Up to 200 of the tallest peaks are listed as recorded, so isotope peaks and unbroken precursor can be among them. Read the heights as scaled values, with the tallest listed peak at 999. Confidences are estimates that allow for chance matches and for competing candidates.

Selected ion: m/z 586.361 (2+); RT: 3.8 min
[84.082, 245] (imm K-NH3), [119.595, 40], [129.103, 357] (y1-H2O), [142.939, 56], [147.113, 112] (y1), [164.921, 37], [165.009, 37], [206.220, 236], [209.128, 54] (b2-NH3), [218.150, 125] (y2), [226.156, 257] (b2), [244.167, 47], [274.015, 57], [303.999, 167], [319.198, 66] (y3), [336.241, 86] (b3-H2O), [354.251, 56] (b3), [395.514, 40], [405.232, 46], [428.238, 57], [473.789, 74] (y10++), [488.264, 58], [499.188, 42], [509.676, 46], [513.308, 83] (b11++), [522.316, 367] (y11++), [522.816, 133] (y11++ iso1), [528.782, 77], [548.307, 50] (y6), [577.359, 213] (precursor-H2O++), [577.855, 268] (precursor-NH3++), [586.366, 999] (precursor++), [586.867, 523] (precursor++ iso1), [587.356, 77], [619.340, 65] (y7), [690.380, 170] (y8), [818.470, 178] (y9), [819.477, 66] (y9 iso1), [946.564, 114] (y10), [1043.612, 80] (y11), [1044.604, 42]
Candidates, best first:
1) KPKKAAGTATAK 99%
Chemical formula: C51H94N16O15
Theoretical neutral mass: 1170.7085 Da
Share of listed intensity explained: 80%
Cleavages seen: 9 of 11
Species: Mus musculus
Measured neutral mass: 1170.707 Da

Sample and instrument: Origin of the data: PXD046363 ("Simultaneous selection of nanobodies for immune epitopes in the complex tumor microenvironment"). The sample was sourced from Mus musculus. Nanobodies selected by in vivo phage display against immune cells in tumor-bearing mice were tested for their targets. Nanobody pull-downs from mouse splenocyte membrane protein extracts were analysed by mass spectrometry to identify binding proteins such as PHB2. Recorded for this sample: material: splenocyte membrane protein extract. Proteolysis was carried out with trypsin. Analysis was carried out on Q Exactive HF.